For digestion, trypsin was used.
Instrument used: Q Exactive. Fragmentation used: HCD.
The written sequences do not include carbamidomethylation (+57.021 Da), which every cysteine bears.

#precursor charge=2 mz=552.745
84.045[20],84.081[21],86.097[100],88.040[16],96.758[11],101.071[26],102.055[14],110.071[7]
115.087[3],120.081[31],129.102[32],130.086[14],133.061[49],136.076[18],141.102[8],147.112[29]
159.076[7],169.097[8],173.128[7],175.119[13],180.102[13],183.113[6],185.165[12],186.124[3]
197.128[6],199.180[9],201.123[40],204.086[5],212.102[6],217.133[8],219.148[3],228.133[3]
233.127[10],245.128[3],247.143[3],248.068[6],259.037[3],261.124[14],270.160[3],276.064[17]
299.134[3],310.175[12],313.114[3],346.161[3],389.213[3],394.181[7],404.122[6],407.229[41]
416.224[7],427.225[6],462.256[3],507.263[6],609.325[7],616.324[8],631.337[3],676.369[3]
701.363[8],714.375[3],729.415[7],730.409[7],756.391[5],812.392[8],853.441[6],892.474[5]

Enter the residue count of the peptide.
It contains 8 residues.

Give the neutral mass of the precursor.
With 1.00728 as the proton mass, (m/z − 1.00728) × 2 = 1103.475 Da.

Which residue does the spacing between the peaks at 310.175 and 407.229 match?
Gap 97.054: proline (P), residue mass 97.053.

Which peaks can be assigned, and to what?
[(147.112, "y_1 +K"), (310.175, "y_2 +Y"), (407.229, "y_3 +P"), (701.363, "y_5 +FF"), (276.064, "b_2 +DC"), (404.122, "b_3 +Q"), (129.102, "y_1-H2O"), (130.086, "y_1-NH3"), (812.392, "y_6-NH3"), (88.040, "a_1"), (248.068, "a_2"), (84.045, "immonium Q-NH3"), (84.081, "immonium K-NH3"), (101.071, "immonium Q"), (120.081, "immonium F"), (136.076, "immonium Y")]

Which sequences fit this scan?
DCQFFPYK
Confidence: almost certain
Runners-up: none

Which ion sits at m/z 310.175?
mz=310.175; ion=y_2; description=the last 2 residues (YK), charge 1+

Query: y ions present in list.
y1, y2, y3 and y5.